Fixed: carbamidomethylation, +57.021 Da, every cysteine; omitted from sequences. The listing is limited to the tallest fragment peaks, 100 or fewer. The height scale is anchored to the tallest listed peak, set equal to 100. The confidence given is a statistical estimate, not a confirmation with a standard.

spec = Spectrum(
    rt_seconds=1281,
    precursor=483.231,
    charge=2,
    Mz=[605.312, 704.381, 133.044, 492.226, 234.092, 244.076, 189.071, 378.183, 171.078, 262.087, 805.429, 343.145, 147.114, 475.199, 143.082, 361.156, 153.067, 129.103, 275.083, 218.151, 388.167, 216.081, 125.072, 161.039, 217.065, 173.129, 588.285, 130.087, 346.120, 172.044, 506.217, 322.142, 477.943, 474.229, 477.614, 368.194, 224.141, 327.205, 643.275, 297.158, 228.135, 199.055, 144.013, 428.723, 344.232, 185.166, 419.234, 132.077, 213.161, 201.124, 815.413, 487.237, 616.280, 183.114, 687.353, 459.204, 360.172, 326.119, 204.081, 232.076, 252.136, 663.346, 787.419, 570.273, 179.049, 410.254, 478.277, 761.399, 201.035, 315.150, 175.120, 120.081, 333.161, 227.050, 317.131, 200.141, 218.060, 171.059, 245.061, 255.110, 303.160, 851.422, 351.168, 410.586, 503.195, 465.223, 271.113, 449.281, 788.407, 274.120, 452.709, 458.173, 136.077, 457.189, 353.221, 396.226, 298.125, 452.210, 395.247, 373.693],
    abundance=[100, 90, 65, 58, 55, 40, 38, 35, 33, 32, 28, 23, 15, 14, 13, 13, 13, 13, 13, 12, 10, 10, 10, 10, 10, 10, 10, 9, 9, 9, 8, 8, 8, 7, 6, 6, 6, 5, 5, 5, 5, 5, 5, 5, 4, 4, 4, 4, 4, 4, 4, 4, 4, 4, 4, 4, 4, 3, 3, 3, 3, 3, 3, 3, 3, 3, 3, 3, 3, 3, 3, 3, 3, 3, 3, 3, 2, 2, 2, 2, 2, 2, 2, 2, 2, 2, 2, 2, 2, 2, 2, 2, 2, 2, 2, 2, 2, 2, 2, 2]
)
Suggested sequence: CTVLNCAK [99%]
Chemical formula: C38H68N12O13S2; Matched intensity: 68%; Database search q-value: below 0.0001; Organism: Trichoplusia ni; Neutral mass: 964.447 Da; Residues whose order the peaks leave open: none
Fragment matches:
y1-H2O	129.103
y1-NH3	130.087
a1	133.044
y1	147.114
internal VL-CO	185.166
y2-H2O	200.141
y2-NH3	201.124
internal CA-CO	204.081
internal VL	213.161
y2	218.151
internal LN	228.135
internal CA	232.076
a2	234.092
b2-H2O	244.076
b2	262.087
internal NC	275.083
y5 2+	303.160
internal VLN	327.205
a3	333.161
b3-H2O	343.145
internal NCA	346.120
y3-H2O	360.172
b3	361.156
y3	378.183
internal LNC	388.167
internal LNCA	459.204
prec-H2O 2+	474.229
y4-NH3	475.199
internal VLNC	487.237
y4	492.226
b5-H2O	570.273
b5	588.285
y5	605.312
y6-NH3	687.353
y6	704.381
y7-H2O	787.419
y7-NH3	788.407
y7	805.429

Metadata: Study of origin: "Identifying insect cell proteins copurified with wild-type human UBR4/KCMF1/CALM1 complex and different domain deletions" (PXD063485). The sample was sourced from Trichoplusia ni. Conditions of this sample: strain: High Five cells; material: purified recombinant human UBR4/KCMF1/CALM1 complex with copurified insect proteins; extract: HisTrap affinity and size-exclusion purification. Proteolytic enzyme: trypsin. Peptides were fragmented with HCD and the spectra were recorded on Orbitrap Exploris 480.